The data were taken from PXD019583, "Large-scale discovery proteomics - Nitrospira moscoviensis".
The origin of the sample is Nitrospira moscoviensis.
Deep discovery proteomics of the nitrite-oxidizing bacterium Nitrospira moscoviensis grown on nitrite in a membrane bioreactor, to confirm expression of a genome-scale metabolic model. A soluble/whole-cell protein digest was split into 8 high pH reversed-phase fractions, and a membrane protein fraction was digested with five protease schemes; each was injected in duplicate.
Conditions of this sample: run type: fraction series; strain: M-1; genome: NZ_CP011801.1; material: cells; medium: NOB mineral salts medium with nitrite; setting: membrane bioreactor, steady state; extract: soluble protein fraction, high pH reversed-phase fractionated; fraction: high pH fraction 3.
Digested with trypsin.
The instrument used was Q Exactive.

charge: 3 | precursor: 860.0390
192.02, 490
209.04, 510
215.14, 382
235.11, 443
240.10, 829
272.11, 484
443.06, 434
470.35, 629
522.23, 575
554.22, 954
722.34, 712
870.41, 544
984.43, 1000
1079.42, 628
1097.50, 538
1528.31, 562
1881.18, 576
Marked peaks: 235.11 = int(FS) | 240.10 = b2-H2O | 522.23 = y4 | 554.22 = b5-H2O | 722.34 = y6 | 984.43 = y8 | 1079.42 = b10 | 1097.50 = y9
Top candidate: EQANEMFGDGIMSAIDFSLDMEK
P(correct): 0.60
Close rivals: another sequence or form, probability 0.40
Precursor neutral mass: 2577.095 Da